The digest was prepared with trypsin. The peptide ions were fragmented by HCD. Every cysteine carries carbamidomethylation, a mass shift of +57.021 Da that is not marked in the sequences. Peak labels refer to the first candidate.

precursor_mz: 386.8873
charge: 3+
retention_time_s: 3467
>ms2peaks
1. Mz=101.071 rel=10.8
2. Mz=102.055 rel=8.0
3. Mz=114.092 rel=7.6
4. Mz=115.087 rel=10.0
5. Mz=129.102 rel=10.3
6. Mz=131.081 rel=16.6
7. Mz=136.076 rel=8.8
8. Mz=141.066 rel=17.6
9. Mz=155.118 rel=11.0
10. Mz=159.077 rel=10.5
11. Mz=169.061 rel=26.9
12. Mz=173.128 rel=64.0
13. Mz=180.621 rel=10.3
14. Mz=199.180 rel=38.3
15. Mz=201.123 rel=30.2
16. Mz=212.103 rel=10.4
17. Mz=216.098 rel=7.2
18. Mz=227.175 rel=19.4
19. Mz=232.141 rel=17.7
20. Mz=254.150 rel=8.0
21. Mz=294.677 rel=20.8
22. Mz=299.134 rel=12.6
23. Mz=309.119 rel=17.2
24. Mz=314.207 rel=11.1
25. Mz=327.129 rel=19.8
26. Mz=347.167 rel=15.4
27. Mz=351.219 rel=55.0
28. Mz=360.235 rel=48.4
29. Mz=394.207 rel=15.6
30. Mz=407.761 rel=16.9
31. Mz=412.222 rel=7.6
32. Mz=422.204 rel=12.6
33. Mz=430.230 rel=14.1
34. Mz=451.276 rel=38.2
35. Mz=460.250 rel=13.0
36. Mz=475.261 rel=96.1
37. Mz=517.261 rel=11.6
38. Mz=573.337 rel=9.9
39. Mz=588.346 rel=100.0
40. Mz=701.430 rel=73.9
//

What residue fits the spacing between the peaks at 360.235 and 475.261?
They sit 115.026 apart, and that matches aspartate (D) (residue mass 115.027).

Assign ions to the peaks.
{"102.055": "a1", "129.102": "y1-H2O", "159.077": "a2", "169.061": "b2-H2O", "173.128": "internal SI-CO", "180.621": "y3++", "199.180": "internal IL-CO", "201.123": "internal SI", "216.098": "internal GAS", "227.175": "internal IL", "294.677": "y5++", "314.207": "internal SIL", "327.129": "b4-H2O", "351.219": "y6++", "360.235": "y3", "407.761": "y7++", "451.276": "y8++", "475.261": "y4", "588.346": "y5", "701.430": "y6"}

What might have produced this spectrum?
EGASILLDGRK, probability 99%

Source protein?
Methylmalonate-semialdehyde/malonate-semialdehyde dehydrogenase [acylating], mitochondrial (ALDH6A1, Q02252), residues 377 to 387.

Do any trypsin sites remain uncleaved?
The chain stayed uncut after R10, which makes 1.

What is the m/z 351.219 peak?
For m/z 351.219, the assignment is y6++: the last 6 residues (LLDGRK), charge 2+.

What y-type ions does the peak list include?
y3, y4, y5, y6, y7 and y8.